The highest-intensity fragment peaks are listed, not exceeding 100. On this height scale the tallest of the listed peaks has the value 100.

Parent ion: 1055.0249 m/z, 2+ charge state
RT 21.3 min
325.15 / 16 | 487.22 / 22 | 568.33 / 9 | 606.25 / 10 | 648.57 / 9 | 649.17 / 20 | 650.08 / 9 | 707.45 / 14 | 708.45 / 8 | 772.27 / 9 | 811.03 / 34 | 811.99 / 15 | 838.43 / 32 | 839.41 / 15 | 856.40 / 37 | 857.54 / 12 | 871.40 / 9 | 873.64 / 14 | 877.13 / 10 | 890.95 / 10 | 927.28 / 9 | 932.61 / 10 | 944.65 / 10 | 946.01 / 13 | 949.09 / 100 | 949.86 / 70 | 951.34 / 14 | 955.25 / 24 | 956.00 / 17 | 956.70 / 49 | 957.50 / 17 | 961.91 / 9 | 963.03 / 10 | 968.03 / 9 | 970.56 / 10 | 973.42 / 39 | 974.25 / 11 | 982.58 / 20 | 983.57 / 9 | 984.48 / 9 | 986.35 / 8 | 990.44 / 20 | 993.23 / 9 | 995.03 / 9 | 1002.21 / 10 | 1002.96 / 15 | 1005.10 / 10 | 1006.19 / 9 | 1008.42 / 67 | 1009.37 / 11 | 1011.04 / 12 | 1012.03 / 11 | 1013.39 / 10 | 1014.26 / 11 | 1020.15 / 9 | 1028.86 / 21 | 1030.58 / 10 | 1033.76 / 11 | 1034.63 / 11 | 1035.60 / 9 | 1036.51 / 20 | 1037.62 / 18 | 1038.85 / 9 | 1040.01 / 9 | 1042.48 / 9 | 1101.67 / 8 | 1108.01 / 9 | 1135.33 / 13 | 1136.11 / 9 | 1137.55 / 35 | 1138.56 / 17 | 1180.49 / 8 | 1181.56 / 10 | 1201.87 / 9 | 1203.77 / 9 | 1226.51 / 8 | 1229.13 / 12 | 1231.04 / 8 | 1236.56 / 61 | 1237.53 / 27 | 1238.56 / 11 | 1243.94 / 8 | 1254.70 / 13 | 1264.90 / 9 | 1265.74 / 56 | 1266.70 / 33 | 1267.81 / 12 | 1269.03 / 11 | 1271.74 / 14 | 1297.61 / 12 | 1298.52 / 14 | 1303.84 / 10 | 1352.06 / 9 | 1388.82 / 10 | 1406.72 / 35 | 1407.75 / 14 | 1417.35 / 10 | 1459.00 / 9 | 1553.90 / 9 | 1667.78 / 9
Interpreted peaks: y5 = 606.25, y6 +T = 707.45, y7 +M = 838.43, y8 +L = 951.34, y9 +G = 1008.42, y10 +E = 1137.55, y11 +V = 1236.56, y13 +GI = 1406.72, y14 +F = 1553.90, y15 +N = 1667.78, y17^2 +ND = 949.09, b10 = 1101.67, b12 +GL = 1271.74, y4-H2O = 487.22, y9-H2O = 990.44, b8-NH3 = 856.40, y6 iso1 = 708.45, y7 iso1 = 839.41, b8-NH3 iso1 = 857.54, y9 iso1 = 1009.37, y10 iso1 = 1138.56, y11 iso1 = 1237.53, y13 iso1 = 1407.75
Potential peptides:
1. VINDNFGIVEGLMTTVHSY - confident
PTMs: none
Molecular formula: C94H145N23O30S
Error: +4.9 ppm
Intensity explained: 35%
Bonds covered: 11 of 18
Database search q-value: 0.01
Measured neutral mass: 2108.035 Da
Peptide ends: one end was not made by the enzyme
Residues the ladder does not order: V1-I2, N3-D4, G7-I8, T15-Y19

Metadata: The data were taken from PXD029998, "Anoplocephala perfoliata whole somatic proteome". Whole adult equine tapeworms (Anoplocephala perfoliata) were homogenised and the soluble cytosolic (somatic) proteome was analysed by GeLC-MS/MS to characterise and localise glutathione transferases (GSTs), including those not purified by GSH affinity columns. Three biological replicates (pools of 10 worms) were resolved on 1D SDS-PAGE, and lanes were cut into 10 bands. Sample conditions: organism: Anoplocephala perfoliata; material: whole adult worms, somatic protein; extract: soluble cytosolic protein (100,000 g supernatant). The peptides result from digestion with trypsin. MS/MS acquired on Orbitrap Fusion. Fragment m/z values are accurate only to about 0.5.